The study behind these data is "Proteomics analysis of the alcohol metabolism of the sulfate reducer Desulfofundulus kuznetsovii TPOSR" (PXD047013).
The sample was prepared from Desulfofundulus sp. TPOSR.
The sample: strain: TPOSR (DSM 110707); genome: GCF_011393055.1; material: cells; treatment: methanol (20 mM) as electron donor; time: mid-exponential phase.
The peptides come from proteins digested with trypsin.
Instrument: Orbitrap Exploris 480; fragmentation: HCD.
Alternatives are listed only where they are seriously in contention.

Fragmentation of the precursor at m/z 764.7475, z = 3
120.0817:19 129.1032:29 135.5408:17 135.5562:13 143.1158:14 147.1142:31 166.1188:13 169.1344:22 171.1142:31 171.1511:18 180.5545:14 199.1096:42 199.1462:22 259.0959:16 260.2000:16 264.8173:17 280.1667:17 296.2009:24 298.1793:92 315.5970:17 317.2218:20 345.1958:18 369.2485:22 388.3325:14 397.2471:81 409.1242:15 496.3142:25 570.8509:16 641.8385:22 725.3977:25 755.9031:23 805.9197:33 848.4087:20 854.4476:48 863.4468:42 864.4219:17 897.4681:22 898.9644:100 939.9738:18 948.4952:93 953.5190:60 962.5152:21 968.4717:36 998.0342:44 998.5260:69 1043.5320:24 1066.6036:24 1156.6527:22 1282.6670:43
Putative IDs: {"TPVVVADTGGLSEIVEHGVDGLK": "almost certain"}
Chemical formula: C100H166N26O35
Theoretical neutral mass: 2291.2009 Da
Matched intensity: 68%
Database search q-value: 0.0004
From protein: Glycosyltransferase involved in cell wall bisynthesis (SAMN02745219_02819, A0A1M6K8I9)
Location: 309-331
Order not fixed by the main ion series: T1-P2, T8-G10, S12-E13, H17-D20
Annotation:
147.1142,y(1)
260.2000,y(2)
317.2218,y(3)
725.3977,y(7)
854.4476,y(8)
953.5190,y(9)
1066.6036,y(10)
1282.6670,y(12)
641.8385,y(12)(2+)
805.9197,y(16)(2+)
863.4468,y(17)(2+)
898.9644,y(18)(2+)
948.4952,y(19)(2+)
998.0342,y(20)(2+)
199.1096,b(2)
298.1793,b(3)
397.2471,b(4)
496.3142,b(5)
897.4681,b(10)
129.1032,y(1)-H2O
939.9738,y(19)-NH3(2+)
280.1667,b(3)-H2O
171.1142,a(2)
171.1511,internal VV-CO
199.1462,internal VV
296.2009,internal PVV